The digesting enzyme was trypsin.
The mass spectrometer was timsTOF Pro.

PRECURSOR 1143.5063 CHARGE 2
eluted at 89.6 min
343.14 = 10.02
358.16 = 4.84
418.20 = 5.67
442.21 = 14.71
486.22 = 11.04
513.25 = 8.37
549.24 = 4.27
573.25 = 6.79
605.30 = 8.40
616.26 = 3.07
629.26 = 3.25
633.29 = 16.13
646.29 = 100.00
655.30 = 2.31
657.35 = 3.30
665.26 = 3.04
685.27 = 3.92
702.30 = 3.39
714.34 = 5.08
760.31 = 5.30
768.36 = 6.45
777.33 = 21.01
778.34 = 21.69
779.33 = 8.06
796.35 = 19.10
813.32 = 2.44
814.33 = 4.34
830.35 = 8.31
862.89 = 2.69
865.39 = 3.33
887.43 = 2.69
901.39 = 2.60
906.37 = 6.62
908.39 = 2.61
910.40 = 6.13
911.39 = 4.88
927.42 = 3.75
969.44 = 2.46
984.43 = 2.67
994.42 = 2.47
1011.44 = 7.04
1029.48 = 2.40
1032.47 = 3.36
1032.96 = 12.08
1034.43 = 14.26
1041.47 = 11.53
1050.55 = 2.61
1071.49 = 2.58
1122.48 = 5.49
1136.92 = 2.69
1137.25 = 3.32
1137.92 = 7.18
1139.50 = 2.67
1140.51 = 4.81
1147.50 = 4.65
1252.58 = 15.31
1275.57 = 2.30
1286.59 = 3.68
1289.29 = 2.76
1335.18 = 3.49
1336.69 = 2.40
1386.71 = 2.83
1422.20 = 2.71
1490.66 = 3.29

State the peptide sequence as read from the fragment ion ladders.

Converting the precursor at m/z 1143.5063 (2+) to neutral mass gives 2284.998 Da.

The y-ion series, read from the C-terminus, with a start of 19.018 (water plus a proton):
y? 418.20: +399.18 = a stretch of undetermined residues
y? 549.24: +131.04 = M
y? 646.29: +97.05 = P
y? 777.33: +131.04 = M
y? 906.37: +129.04 = E
y? 1034.43: +128.06 = Q
y? 1147.50: +113.07 = L/I
y? 1275.57: +128.07 = Q
y? 1490.66: +215.09 = a gap consistent with N + T, or Q + S
Step from the last y ion to MH+: 795.35 = a stretch of undetermined residues

b ladder, read from the N-terminal end, beginning with a proton (1.007):
b? 358.16: +357.15 = a stretch of undetermined residues
b? 486.22: +128.06 = Q
b? 633.29: +147.07 = F
b? 796.35: +163.06 = Y
b? 910.40: +114.05 = N
b? 1011.44: +101.04 = T
b? 1139.50: +128.06 = Q
b? 1252.58: +113.08 = L/I

Putting the steps together: [357.15]QFYNTQLQEMPM[399.18]. This is not a full sequence. L is written for L/I.

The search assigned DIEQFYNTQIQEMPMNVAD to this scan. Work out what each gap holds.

357.15 Da is DIE, whose residues add up to 357.154.
399.18 Da is NVAD, whose residues add up to 399.175.
Its calculated mass is 2284.998 Da, and the precursor gives 2284.998.

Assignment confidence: 99%
Peak labels:
343.14  internal PMN
358.16  b3
418.20  y4
442.21  internal PMNV
486.22  b4
549.24  y5
616.26  b5-NH3
629.26  y6-NH3
633.29  b5
646.29  y6
760.31  y7-NH3
768.36  a6
777.33  y7
778.34  b6-H2O
779.33  b6-NH3
796.35  b6
906.37  y8
910.40  b7
994.42  b8-NH3
1011.44  b8
1034.43  y9
1122.48  b9-NH3
1139.50  b9
1147.50  y10
1252.58  b10
1275.57  y11
1490.66  y13